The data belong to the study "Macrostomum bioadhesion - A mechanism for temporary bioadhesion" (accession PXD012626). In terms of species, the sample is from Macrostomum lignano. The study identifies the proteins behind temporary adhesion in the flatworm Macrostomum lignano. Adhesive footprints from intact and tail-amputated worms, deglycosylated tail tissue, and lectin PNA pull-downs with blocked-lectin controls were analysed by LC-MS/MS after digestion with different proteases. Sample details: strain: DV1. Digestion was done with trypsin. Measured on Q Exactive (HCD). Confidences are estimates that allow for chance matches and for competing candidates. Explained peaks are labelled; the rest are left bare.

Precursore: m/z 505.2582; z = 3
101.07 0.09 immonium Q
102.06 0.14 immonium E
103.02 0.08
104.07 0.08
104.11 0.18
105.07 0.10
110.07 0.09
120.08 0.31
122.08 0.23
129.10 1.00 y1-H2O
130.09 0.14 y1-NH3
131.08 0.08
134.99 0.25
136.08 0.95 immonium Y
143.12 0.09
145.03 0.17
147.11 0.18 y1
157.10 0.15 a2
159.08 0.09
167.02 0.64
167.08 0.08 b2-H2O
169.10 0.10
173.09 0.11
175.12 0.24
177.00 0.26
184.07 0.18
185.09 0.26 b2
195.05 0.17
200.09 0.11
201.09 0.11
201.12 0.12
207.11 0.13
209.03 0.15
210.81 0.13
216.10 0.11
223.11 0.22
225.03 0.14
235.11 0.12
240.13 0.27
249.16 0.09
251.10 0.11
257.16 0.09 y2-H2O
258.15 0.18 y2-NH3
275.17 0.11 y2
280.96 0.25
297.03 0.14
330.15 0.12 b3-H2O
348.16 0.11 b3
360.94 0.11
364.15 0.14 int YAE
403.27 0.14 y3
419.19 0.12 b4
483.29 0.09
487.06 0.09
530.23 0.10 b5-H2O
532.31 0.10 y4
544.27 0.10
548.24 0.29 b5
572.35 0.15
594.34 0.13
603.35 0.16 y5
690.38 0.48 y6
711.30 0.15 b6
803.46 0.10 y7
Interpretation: PSYAEYLSAEKQK, probability 99%
PTMs: none
Chemical formula: C68H104N16O23
Precursor mass error: +4.5 ppm
Intensity explained: 46%
Organism: Macrostomum lignano
Neutral mass: 1512.753 Da
Order not fixed by the main ion series: P1-S2